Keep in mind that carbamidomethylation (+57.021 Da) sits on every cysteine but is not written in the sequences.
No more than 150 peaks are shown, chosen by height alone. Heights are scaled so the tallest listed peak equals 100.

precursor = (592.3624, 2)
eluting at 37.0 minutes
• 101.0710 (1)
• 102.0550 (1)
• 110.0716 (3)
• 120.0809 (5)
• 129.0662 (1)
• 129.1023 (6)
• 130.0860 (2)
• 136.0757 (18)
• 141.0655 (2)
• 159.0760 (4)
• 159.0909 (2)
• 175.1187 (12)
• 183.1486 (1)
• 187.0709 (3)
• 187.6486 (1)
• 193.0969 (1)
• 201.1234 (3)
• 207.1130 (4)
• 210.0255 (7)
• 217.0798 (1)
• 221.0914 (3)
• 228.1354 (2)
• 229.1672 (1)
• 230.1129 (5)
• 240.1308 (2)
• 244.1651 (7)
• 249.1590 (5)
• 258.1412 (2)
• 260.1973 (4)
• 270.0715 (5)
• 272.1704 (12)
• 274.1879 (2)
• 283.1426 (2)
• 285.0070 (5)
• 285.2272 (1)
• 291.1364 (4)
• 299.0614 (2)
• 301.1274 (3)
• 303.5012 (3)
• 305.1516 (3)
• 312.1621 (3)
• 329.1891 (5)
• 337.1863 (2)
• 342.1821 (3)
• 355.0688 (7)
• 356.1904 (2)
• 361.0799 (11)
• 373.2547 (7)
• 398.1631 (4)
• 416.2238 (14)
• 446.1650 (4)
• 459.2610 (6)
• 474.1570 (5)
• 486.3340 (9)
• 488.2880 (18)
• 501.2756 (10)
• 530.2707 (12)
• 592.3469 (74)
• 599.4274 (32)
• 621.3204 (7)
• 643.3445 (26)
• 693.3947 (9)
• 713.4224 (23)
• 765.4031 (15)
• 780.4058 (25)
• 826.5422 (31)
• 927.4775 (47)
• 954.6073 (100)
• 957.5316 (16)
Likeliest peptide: TQQNILIVVR - high
Matched intensity: 29%
Backbone bonds with an ion: 7 of 9
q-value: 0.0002
Precursor neutral mass: 1182.710 Da
Order not shown by the fragments: T1-Q2, N4-I5
Peak identities:
101.0710: Imm-Q
175.1187: y1
230.1129: b2
274.1879: y2
356.1904: internal QNI
373.2547: y3
486.3340: y4
599.4274: y5
826.5422: y7
954.6073: y8

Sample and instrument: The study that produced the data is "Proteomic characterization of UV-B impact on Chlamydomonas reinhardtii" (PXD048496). Sample: Chlamydomonas reinhardtii. Conditions of this sample: material: cells, membrane-enriched pellet; treatment: UV-B; time: 16 h; medium: High Salt Medium. The proteins were cleaved with trypsin. Data acquired on Q Exactive HF.